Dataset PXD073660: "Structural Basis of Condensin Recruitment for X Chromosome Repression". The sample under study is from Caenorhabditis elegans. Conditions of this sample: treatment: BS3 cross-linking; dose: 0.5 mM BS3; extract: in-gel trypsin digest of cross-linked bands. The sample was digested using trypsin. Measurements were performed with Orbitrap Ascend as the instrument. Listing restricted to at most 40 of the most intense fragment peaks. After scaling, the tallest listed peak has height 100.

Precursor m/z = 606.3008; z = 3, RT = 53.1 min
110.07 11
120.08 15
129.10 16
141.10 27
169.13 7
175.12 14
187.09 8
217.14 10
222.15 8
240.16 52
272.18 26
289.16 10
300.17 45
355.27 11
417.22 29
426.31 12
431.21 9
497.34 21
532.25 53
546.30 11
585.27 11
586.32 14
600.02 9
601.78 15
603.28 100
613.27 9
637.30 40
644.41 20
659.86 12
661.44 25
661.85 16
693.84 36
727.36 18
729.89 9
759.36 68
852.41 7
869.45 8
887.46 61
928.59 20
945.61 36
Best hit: LWMIALDM(+15.99)SH(+57.02)GINSR (0.50) / LWMIALD(+57.02)M(+15.99)SHGINSR (0.20)
Neutral mass: 1815.881 Da
What each peak is for the leading candidate:
- Imm-H, 110.07
- y1, 175.12
- a2, 272.18
- b2, 300.17
- b3, 431.21
- y5, 546.30
- y10^2, 601.78
- y11^2, 637.30
- y12-CH4SO^2, 661.85
- y12^2, 693.84
- y13-CH4SO^2, 727.36
- y13^2, 759.36
- y14^2, 852.41